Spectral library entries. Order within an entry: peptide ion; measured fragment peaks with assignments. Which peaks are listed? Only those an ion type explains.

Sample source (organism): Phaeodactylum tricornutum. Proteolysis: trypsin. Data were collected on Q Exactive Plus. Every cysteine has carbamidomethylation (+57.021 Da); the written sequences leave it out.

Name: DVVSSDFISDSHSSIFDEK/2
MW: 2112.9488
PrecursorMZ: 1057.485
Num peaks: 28
147.112 14 y1
187.108 90 a2
215.102 100 b2
258.144 29 y2-H2O
276.156 27 y2
290.098 10 internal-SSD
314.170 41 b3
389.165 17 internal-VSSD
391.183 16 y3
401.202 12 b4
437.167 9 internal-SSDF
538.252 25 y4
603.262 15 b6
738.364 19 y6
750.331 10 b7
756.344 11 y13(2+)
825.398 32 y7
900.901 14 y16(2+)
962.453 17 y8
1049.491 34 y9
1164.507 19 y10
1233.532 15 y11-H2O
1251.548 78 y11
1364.637 29 y12
1511.694 18 y13
1626.722 15 y14
1713.761 16 y15
1800.795 24 y16
How sure: 99%

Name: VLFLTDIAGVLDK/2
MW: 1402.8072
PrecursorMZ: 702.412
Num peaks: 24
120.081 100 immonium F
129.102 30 y1-H2O
130.086 8 y1-NH3
147.112 16 y1
185.128 8 internal-IA
185.164 94 a2
197.128 7 internal-LT-H2O
213.159 84 b2
215.138 10 internal-LT
228.134 9 internal-AGV
233.164 39 internal-LF-CO
261.159 23 internal-LF
262.139 12 y2
330.166 8 internal-LTD
360.228 25 b3
375.223 23 y3
477.232 7 internal-FLTD
531.314 18 y5
602.349 21 y6
715.436 16 y7
830.456 14 y8
931.507 44 y9
1044.589 19 y10
1191.658 21 y11
How sure: 99%